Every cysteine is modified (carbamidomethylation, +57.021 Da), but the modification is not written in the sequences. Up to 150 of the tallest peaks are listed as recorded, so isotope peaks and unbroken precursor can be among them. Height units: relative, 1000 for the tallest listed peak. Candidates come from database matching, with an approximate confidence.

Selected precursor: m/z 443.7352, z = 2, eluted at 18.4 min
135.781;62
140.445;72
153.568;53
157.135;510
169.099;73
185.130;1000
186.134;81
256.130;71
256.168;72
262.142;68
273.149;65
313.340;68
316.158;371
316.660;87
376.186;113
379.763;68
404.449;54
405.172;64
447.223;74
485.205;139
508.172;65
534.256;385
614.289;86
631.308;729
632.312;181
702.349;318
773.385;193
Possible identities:
* LAAPSANDK, probability 0.99
Mods: none
Precursor mass error: +0.3 ppm
Matched intensity: 89%
Bonds covered: 7 of 8
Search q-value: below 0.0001
Species: Trichoplusia ni
Residues whose order the peaks leave open: D8-K9
Explained peaks:
157.14  a2
169.10  internal AP
185.13  b2
186.13  b2+i
256.13  internal APS
256.17  b3
262.14  y2
316.16  y6²⁺
316.66  y6²⁺+i
376.19  y3
447.22  y4
485.21  internal PSAND
534.26  y5
614.29  y6-NH3
631.31  y6
632.31  y6+i
702.35  y7
773.39  y8

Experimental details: This one is from Trichoplusia ni. The sample: strain: High Five cells; material: purified recombinant human UBR4/KCMF1/CALM1 complex with copurified insect proteins; extract: HisTrap affinity and size-exclusion purification. The protein sample was treated with trypsin for digestion. Mass spectrometer: Orbitrap Exploris 480. Fragmentation method: HCD.